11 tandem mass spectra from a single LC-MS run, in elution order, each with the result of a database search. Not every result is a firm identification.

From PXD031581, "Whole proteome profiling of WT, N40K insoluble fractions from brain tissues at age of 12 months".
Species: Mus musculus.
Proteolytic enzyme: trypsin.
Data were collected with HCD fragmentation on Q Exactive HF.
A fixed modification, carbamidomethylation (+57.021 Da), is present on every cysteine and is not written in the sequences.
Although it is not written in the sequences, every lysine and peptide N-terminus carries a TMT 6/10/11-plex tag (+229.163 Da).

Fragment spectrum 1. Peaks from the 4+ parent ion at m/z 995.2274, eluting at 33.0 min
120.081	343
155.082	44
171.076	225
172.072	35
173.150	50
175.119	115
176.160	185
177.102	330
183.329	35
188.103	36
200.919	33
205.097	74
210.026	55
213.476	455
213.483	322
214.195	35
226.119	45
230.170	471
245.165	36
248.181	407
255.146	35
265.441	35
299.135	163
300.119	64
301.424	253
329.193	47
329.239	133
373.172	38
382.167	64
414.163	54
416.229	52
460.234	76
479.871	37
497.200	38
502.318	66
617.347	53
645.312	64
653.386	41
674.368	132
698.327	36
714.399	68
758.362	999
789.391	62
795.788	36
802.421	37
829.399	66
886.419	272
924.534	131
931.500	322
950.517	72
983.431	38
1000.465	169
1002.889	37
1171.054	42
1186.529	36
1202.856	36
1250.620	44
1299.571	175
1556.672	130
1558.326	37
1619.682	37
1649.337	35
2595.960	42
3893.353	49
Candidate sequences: unassigned

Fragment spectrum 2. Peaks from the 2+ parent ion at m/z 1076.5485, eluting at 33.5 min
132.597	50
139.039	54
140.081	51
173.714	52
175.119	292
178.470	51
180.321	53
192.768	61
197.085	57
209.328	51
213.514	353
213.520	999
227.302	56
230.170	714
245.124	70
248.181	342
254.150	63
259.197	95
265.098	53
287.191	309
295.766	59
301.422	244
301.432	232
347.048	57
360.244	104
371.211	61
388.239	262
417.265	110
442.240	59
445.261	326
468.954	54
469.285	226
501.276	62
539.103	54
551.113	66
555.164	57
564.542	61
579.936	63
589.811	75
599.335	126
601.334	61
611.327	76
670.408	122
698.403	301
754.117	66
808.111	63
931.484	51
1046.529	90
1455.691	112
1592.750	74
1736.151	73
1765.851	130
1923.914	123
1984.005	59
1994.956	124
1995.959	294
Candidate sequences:
- GTGPGVSSSSVACSQVTVSR | 90%
Theoretical neutral mass: 2151.0793 Da
Precursor error: +1.5 ppm
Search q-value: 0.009
Ions assigned:
ion	m/z
y1	175.119
whole tag	230.170
y2-NH3	245.124
int(PGV)	254.150
a1	259.197
b1	287.191
a2	360.244
b2	388.239
a3	417.265
b3	445.261
b5	599.335
a6	670.408
b6	698.403
b10	1046.529

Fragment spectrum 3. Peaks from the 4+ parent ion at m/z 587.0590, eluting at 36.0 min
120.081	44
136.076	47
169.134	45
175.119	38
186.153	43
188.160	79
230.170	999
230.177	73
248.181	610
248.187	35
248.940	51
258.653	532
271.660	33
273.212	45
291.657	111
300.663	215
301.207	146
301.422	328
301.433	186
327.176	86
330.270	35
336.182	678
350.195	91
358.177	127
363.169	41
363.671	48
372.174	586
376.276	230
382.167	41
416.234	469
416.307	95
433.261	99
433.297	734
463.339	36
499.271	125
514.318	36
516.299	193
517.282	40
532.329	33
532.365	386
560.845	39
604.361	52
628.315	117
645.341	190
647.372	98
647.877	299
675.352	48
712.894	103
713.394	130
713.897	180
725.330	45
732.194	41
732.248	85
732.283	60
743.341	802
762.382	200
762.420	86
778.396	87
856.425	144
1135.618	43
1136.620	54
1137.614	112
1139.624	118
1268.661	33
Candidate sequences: unknown

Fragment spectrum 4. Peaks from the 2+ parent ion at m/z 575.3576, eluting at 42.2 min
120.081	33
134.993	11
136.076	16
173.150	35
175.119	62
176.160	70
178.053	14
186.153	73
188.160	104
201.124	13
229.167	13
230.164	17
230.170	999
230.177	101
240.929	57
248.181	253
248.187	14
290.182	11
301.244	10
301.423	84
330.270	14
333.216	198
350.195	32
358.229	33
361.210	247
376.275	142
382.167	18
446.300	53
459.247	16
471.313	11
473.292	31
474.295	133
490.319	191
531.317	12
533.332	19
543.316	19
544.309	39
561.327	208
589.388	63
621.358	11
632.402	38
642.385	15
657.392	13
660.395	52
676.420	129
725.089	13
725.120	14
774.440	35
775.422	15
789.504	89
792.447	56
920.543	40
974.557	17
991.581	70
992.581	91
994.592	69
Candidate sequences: none found

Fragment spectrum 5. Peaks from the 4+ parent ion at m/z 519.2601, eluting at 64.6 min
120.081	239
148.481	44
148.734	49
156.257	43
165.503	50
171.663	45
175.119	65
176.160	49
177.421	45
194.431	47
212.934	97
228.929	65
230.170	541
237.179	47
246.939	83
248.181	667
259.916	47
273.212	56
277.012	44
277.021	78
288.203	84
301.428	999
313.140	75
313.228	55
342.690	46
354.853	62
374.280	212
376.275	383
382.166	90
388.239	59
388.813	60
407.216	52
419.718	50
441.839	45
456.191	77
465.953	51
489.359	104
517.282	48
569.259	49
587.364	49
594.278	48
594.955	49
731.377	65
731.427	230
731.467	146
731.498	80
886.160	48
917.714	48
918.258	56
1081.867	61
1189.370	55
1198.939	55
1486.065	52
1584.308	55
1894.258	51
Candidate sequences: unassigned

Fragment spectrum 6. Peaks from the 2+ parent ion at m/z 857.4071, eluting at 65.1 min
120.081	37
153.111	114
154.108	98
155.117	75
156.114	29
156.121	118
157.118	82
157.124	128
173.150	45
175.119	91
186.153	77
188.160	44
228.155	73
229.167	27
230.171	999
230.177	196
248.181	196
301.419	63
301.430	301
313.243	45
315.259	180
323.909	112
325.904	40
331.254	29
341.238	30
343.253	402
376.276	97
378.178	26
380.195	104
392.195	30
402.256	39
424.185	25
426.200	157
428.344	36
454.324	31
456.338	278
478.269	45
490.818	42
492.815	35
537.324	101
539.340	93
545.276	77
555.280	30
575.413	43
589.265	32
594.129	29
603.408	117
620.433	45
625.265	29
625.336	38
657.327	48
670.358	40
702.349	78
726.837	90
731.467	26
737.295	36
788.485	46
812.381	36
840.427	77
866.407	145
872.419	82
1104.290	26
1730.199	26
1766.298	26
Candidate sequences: not identified

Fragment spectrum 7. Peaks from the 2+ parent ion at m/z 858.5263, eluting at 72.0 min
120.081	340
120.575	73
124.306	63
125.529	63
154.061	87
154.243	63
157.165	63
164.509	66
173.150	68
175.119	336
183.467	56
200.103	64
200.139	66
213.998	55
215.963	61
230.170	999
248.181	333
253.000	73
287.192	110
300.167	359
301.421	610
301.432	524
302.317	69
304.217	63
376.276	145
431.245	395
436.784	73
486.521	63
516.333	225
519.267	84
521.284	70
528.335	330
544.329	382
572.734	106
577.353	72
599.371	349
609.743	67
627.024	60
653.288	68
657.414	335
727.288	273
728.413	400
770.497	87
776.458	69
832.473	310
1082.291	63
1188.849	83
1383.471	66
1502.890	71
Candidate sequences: none found

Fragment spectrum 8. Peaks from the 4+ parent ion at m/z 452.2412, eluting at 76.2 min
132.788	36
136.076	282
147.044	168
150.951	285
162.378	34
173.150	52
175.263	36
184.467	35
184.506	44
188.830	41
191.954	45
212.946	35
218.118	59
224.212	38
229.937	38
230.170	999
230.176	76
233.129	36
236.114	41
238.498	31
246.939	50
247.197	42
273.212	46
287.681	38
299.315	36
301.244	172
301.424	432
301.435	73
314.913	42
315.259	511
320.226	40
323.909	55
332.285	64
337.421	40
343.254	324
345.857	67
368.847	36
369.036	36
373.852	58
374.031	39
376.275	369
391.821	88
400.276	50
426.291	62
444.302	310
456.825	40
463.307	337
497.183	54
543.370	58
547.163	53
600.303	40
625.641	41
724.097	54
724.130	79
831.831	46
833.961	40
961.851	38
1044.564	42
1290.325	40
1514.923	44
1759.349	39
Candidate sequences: no reliable match

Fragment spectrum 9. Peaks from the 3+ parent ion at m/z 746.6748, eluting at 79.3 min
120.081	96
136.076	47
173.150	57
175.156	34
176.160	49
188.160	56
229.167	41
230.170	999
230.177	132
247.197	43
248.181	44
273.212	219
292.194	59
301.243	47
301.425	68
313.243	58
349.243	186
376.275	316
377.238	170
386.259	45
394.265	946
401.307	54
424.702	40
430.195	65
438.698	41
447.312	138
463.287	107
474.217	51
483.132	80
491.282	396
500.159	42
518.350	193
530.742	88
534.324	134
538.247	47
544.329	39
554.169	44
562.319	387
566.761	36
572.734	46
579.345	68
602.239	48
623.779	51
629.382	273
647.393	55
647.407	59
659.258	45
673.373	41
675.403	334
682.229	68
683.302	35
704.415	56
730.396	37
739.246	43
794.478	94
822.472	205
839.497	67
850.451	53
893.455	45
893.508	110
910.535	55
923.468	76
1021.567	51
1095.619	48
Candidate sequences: unknown

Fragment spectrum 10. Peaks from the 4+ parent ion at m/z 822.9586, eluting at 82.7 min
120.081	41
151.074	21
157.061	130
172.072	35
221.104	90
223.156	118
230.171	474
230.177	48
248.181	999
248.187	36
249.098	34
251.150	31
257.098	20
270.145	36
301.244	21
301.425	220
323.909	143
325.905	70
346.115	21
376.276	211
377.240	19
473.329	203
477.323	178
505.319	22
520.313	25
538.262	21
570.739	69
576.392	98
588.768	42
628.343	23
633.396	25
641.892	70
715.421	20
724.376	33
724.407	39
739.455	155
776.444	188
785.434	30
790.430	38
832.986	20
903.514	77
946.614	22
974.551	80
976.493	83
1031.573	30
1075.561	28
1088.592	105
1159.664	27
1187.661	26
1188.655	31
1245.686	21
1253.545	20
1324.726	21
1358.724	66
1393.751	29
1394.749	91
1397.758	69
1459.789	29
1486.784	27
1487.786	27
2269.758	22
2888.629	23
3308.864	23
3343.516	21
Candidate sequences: no peptide assigned

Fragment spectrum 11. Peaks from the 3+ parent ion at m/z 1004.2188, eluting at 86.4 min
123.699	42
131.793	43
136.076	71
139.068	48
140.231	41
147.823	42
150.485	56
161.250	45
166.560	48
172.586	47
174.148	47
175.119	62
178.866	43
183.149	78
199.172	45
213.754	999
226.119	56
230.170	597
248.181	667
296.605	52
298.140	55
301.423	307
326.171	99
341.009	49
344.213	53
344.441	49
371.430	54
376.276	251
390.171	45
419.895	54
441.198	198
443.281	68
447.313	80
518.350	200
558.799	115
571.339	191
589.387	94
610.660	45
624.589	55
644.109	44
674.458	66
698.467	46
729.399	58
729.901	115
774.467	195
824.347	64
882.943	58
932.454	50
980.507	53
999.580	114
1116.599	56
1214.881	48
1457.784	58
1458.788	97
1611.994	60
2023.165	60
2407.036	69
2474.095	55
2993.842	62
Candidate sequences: no peptide assigned